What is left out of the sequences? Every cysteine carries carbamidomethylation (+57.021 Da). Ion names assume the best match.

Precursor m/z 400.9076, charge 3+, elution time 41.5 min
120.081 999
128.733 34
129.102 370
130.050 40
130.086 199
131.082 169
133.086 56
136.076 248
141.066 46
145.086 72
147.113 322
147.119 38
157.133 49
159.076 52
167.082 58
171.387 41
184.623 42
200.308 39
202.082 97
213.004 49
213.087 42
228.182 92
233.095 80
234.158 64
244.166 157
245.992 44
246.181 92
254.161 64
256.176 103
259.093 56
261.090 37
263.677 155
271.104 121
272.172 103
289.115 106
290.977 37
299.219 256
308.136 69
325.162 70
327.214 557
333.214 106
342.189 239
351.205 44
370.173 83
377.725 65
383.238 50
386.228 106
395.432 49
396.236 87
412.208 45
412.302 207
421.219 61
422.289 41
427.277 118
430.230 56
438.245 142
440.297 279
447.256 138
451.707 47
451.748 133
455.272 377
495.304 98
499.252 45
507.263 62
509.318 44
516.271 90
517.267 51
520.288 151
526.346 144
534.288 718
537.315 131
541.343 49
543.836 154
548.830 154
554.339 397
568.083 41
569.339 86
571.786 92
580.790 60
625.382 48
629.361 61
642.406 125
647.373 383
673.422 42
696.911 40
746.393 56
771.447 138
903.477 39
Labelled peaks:
y1 147.113
y2 246.181
y3 333.214
y4 447.256
y5 534.288
y6 647.373
y10 2+ 543.836
b3 342.189
b4 455.272
b5 554.339
y1-H2O 129.102
y1-NH3 130.086
y4-NH3 430.230
y5-NH3 517.267
y6-H2O 629.361
b3-NH3 325.162
b4-NH3 438.245
b5-NH3 537.315
a4 427.277
a5 526.346
int SNS-H2O 271.104
int SNS 289.115
int ARLV 440.297
Candidate sequences: {"NARLVLSNSVK": "near certain"}
Modified residues: none | Calculated monoisotopic mass: 1199.6986 Da | Precursor error: +2.0 ppm | Cleavages seen: 9 of 10 | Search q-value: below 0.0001 | Neutral mass: 1199.701 Da

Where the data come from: Peptides were generated by digestion with trypsin. Mass spectrometer Orbitrap Exploris 480, fragmentation HCD.